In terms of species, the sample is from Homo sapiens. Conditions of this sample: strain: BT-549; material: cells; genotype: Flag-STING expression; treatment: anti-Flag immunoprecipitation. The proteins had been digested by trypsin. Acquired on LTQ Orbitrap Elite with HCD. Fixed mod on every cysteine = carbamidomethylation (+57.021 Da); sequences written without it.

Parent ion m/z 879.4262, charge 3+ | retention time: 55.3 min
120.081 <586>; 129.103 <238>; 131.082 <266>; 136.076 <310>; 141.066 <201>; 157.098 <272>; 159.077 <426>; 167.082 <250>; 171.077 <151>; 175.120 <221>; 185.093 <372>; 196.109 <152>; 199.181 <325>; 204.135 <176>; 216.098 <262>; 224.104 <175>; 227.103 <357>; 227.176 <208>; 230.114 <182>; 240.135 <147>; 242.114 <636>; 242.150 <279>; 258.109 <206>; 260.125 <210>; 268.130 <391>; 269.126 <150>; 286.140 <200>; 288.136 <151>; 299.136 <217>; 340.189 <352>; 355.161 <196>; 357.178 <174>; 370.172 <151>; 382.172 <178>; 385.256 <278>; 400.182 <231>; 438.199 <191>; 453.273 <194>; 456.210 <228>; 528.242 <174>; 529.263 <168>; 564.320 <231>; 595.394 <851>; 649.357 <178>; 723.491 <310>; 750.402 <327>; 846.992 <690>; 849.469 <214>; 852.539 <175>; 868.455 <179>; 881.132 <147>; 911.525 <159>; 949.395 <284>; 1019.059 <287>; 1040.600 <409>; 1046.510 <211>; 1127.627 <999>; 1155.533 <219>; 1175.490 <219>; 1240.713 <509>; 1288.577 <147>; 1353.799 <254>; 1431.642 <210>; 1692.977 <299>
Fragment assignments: 868.46 is y7; 1155.53 is y10; 1431.64 is y12; 159.08 is b2; 260.13 is b3; 357.18 is y3-H2O; 141.07 is b2-H2O; 242.11 is b3-H2O; 299.14 is b4-H2O; 400.18 is b5-H2O; 528.24 is b6-H2O; 131.08 is a2; 120.08 is immonium F
Likeliest peptide: GTTGTQASFLQLFEGDDHKVEQLD
Match probability: 60%